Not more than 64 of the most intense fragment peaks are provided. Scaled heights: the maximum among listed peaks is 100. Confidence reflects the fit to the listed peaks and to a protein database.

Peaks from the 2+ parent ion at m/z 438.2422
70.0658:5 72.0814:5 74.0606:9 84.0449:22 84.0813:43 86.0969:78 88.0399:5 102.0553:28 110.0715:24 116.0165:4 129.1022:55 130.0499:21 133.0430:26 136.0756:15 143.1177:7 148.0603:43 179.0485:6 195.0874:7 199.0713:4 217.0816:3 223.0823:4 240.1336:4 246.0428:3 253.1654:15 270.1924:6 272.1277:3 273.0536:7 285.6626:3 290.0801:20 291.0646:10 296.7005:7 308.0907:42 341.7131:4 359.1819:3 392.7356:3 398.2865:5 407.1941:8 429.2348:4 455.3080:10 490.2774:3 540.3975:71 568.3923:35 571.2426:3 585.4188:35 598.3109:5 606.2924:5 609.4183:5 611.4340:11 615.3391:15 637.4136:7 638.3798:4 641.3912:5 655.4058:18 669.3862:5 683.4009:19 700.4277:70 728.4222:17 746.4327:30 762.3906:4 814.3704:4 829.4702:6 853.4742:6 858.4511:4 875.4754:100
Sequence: LRKGIC(cam)E
How sure: 0.99
Theoretical neutral mass: 874.4695 Da; Error: +0.4 ppm; Matched intensity: 63%; Bond coverage: 6 of 6; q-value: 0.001; Neutral mass: 874.470 Da; Cleavage: one end was not made by the enzyme; Residues whose order the peaks leave open: none
Peak assignments: Imm-E-H2O = 84.04 | Imm-K-NH3 = 84.08 | Imm-L/I = 86.10 | Imm-E = 102.06 | y1-H2O = 130.05 | Imm-C(cam) = 133.04 | y1 = 148.06 | b2-NH3 = 253.17 | b2 = 270.19 | y2-H2O = 290.08 | y2 = 308.09 | b3 = 398.29 | parent-H2O++ = 429.23 | b4 = 455.31 | a5 = 540.40 | b5 = 568.39 | y5 = 606.29 | a6 = 700.43 | b6 = 728.42 | y6 = 762.39 | parent = 875.48

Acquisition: The sample comes from Homo sapiens. Experimental condition: strain: HEK 293T cells (expression host); material: purified recombinant Sgk3 protein; extract: GluC digest. The peptides result from digestion with Glu-C. The instrument used was Q Exactive. Multiply charged fragments may be listed at their singly charged m/z, since the data were charge-deconvoluted.